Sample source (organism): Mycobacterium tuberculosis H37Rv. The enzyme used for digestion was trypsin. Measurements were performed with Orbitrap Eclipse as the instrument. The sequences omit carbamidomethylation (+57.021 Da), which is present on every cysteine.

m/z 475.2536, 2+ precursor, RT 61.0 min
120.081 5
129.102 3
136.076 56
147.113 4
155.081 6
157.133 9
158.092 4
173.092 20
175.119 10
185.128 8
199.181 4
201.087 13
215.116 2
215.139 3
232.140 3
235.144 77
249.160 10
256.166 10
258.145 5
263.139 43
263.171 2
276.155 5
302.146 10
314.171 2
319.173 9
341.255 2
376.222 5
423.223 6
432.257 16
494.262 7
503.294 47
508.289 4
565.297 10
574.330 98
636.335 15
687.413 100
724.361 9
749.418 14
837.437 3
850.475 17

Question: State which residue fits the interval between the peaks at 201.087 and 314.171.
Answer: They sit 113.084 apart, and that matches leucine or isoleucine (L/I) (residue mass 113.084).

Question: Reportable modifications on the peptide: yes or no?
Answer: None.

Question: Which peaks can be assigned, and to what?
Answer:
y1 +K 147.11
y2 +E 276.16
y3 +F 423.22
y4 +A 494.26
y5 +A 565.30
y6 +A 636.34
y7 +L 749.42
b2 +AE 201.09
b3 +L 314.17
y1-H2O 129.10
y2-H2O 258.15
a2 173.09
immonium F 120.08

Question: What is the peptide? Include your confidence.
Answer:
#1 AELAAAFEK (99%)
Likely also present: VYIAAISGR, charge 2, m/z 475.28; its peaks: y1 175.12, y2 232.14, b2 263.14, y3 319.17, b3 376.22, y4 432.26, y5 503.29, y6 574.33, y7 687.41, y8 850.48